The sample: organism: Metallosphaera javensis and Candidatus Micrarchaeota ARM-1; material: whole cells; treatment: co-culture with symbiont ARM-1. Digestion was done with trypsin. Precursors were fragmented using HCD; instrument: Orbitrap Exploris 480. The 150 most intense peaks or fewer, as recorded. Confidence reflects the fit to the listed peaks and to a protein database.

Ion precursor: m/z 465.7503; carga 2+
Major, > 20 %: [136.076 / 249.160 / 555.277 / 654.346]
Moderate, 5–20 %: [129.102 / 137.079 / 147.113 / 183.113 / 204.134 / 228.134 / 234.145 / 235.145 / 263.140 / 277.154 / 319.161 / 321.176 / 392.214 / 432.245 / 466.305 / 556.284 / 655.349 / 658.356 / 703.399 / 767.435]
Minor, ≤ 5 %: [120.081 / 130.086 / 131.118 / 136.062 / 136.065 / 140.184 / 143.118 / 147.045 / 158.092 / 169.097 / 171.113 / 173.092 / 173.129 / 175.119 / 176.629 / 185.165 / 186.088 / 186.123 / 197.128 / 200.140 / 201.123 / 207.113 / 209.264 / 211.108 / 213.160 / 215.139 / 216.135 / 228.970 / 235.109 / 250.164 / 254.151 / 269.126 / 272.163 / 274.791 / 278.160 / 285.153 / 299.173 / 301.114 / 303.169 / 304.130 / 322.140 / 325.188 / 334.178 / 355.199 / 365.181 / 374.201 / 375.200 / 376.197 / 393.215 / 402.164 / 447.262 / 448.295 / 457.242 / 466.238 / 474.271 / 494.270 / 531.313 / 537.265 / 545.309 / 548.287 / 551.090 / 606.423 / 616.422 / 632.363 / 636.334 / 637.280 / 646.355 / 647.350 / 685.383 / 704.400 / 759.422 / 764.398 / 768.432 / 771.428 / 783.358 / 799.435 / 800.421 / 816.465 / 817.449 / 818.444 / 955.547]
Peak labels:
| m/z | ion |
|---|---|
| 147.113 | y1 |
| 234.145 | y2 |
| 321.176 | y3 |
| 392.214 | y4 |
| 555.277 | y5 |
| 654.346 | y6 |
| 767.435 | y7 |
| 277.154 | b2 |
| 129.102 | y1-H2O |
| 130.086 | y1-NH3 |
| 216.135 | y2-H2O |
| 303.169 | y3-H2O |
| 374.201 | y4-H2O |
| 537.265 | y5-H2O |
| 636.334 | y6-H2O |
| 319.161 | y6-NH3^2+ |
| 249.160 | a2 |
| 457.242 | precursor-NH3^2+ |
| 185.165 | internal-LV-CO |
| 207.113 | internal-YA-CO |
| 213.160 | internal-LV |
| 235.109 | internal-YA |
| 235.145 | internal-VY-CO |
| 263.140 | internal-VY |
| 304.130 | internal-YAS-H2O |
| 322.140 | internal-YAS |
| 334.178 | internal-VYA |
| 447.262 | internal-LVYA |
| 136.076 | imm Y |
| 137.079 | imm Y iso1 |
| 250.164 | a2 iso1 |
| 278.160 | b2 iso1 |
| 393.215 | y4 iso1 |
| 556.284 | y5 iso1 |
| 655.349 | y6 iso1 |
| 768.432 | y7 iso1 |
Candidate: YLVYASSK - almost certain, 99%
Calculated monoisotopic mass: 929.4858 Da
Mass error: +0.2 ppm
Intensity explained: 68%
Stretches of unproven order: none